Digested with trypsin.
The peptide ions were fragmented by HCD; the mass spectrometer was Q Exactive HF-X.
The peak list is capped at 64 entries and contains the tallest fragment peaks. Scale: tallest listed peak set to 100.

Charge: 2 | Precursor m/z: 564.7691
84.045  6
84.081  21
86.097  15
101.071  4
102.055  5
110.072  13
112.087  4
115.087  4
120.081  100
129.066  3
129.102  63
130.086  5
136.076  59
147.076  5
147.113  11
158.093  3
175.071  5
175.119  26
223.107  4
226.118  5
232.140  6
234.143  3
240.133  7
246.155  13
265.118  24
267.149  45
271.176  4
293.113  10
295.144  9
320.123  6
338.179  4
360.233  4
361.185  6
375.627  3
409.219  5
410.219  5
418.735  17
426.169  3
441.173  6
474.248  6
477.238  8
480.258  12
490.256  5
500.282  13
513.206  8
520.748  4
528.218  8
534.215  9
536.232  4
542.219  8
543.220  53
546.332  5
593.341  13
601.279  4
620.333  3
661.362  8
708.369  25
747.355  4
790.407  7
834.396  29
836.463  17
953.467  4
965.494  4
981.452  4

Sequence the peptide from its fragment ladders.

The precursor m/z of 564.7691 at charge 2+ translates to a neutral mass of 1127.524 Da.

From the C-terminus, the y series, with water plus one proton (19.018) as its origin:
y1 147.113: +128.095 = K
y2 234.143: +87.030 = S
y4 490.256: +256.113 = maybe Q + Q
y6 747.355: +257.099 = a gap that could be A + W, or E + Q
y7 834.396: +87.041 = S
y8 981.452: +147.056 = F
From the final y ion to the full peptide (MH+): 147.08 = F

Together the steps give FFS[257.099 Da][256.113 Da]SK, with each open stretch written as its mass.

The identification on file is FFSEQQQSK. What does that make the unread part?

EQ weighs 257.101, for the gap of 257.099.
QQ weighs 256.117, for the gap of 256.113.
The whole peptide comes to 1127.525 Da, against 1127.524 measured.

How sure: very high, 99%
What each peak is:
147.11	y1
234.14	y2
490.26	y4
747.36	y6
834.40	y7
981.45	y8
295.14	b2
129.10	y1-H2O
130.09	y1-NH3
601.28	y5-NH3
267.15	a2
84.05	imm. E-H2O
84.08	imm. K-NH3
101.07	imm. Q
102.06	imm. E
120.08	imm. F